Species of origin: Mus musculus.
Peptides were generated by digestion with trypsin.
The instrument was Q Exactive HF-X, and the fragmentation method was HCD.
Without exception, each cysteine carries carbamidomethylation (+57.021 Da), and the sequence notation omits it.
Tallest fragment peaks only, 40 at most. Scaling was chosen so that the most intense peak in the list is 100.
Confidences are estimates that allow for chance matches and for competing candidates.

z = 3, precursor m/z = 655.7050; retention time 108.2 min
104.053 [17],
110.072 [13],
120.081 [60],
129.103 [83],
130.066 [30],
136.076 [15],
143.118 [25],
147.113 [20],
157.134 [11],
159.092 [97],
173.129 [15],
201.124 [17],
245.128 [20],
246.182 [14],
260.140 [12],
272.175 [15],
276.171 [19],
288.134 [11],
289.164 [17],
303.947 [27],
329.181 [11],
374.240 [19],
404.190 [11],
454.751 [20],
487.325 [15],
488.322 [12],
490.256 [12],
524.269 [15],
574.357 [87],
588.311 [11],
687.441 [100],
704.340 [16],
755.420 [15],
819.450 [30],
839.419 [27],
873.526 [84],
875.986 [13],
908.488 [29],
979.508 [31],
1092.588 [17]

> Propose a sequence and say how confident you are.
FKIFNTNNLWISLGAVK [very strong]

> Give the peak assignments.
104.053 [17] ?,
110.072 [13] ?,
120.081 [60] immonium F,
129.103 [83] y_1-H2O,
130.066 [30] ?,
136.076 [15] ?,
143.118 [25] ?,
147.113 [20] y_1,
157.134 [11] ?,
159.092 [97] immonium W,
173.129 [15] int. IS-CO,
201.124 [17] int. IS,
245.128 [20] ?,
246.182 [14] y_2,
260.140 [12] ?,
272.175 [15] ?,
276.171 [19] b_2,
288.134 [11] ?,
289.164 [17] ?,
303.947 [27] ?,
329.181 [11] int. SLGA,
374.240 [19] y_4,
404.190 [11] ?,
454.751 [20] ?,
487.325 [15] y_5,
488.322 [12] ?,
490.256 [12] b_8^2,
524.269 [15] ?,
574.357 [87] y_6,
588.311 [11] ?,
687.441 [100] y_7,
704.340 [16] ?,
755.420 [15] ?,
819.450 [30] ?,
839.419 [27] ?,
873.526 [84] y_8,
875.986 [13] ?,
908.488 [29] ?,
979.508 [31] b_8,
1092.588 [17] b_9